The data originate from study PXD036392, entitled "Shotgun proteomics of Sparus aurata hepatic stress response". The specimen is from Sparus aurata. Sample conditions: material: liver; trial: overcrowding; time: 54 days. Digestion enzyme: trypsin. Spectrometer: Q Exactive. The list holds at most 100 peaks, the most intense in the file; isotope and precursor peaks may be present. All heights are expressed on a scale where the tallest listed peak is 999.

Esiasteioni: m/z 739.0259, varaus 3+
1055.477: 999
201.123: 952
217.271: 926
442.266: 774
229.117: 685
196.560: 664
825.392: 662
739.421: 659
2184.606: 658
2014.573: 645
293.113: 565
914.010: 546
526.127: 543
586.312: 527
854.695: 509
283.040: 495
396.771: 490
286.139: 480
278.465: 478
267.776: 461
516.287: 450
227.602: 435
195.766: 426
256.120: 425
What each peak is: y5 (516.29); y8 +HGD (825.39); y10 +TE (1055.48); b2 +VE (229.12); b3 +G (286.14); a2 (201.12)
Call: VEGYEEQVLITEHGDLGNGR 0.90
PTMs: none
Precursor error: +0.3 ppm
Share of listed intensity explained: 29%
Bonds covered: 5 of 19
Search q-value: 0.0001
Source protein: F-actin-capping protein subunit alpha (CAPZA2, A0A671V8Q1)
Precursor neutral mass: 2214.056 Da